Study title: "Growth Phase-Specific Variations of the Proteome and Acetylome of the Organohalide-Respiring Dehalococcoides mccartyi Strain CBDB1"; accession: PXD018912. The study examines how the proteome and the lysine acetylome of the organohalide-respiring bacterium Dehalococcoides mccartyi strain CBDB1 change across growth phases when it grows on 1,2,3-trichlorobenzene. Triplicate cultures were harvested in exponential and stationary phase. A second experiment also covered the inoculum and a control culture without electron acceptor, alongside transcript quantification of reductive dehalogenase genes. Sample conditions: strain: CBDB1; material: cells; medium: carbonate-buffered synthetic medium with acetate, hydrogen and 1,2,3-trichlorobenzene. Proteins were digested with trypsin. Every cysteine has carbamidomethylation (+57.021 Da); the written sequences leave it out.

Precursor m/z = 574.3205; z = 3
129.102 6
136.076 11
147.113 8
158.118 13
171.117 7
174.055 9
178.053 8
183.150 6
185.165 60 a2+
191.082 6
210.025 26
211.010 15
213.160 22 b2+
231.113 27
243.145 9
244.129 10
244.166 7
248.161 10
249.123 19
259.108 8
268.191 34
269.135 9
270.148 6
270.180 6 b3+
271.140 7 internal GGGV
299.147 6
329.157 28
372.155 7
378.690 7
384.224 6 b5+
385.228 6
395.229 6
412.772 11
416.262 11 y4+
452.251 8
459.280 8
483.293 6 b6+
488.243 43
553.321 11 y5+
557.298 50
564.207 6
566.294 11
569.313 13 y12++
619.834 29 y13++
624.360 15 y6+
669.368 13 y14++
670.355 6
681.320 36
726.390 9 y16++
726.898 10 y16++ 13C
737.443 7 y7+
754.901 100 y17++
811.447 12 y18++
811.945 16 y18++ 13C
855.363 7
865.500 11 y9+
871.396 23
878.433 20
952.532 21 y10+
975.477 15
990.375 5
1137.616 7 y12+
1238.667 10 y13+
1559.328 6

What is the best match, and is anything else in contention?
VLGGGVTGQSGAIAHGIAR
Assignment confidence: near certain
Competing matches: n/a

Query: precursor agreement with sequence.
+1.0 ppm, based on a calculated m/z of 574.3199.

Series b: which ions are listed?
b2, b3, b5 and b6.

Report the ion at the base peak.
Peak m/z 754.901 -> y17++: the last 17 residues (GGGVTGQSGAIAHGIAR), charge 2+.

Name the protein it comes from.
Small ribosomal subunit protein uS9 (rpsI, Q3ZZP2), residues 69 to 87.